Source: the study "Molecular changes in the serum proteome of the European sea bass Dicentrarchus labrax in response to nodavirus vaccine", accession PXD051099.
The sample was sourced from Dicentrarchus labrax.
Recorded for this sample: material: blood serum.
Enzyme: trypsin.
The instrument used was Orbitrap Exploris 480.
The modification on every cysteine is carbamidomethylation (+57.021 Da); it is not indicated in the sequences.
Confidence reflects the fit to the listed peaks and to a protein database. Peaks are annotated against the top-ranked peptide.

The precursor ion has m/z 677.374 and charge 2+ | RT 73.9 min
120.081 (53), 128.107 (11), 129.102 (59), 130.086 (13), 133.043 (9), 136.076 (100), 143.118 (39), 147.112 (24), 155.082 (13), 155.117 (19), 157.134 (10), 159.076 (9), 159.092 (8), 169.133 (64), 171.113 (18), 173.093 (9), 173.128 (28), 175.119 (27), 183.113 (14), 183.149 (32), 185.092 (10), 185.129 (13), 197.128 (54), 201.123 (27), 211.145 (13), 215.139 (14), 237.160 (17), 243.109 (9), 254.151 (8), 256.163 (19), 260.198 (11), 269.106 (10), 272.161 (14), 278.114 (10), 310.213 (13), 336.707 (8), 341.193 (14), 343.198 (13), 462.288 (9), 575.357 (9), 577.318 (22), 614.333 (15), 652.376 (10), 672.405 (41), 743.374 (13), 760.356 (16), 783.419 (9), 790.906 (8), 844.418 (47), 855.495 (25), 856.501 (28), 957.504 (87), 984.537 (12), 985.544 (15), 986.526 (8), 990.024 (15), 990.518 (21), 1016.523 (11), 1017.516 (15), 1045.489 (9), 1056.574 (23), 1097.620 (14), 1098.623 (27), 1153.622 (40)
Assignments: y1 175.119, y4 614.333, y5 743.374, y6 844.418, y7 957.504, y8 1056.574, y9 1153.622, y9²⁺ 577.318, b2 201.123, b2-H2O 183.113, a2 173.128, PVL internal 310.213, Y immonium 136.076
Possible identities:
#1 VTPVLTEYLYR - 0.99
Modifications: none
Cleavages seen: 7 of 10
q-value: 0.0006
Order taken from the database: V1-T2, Y8-Y10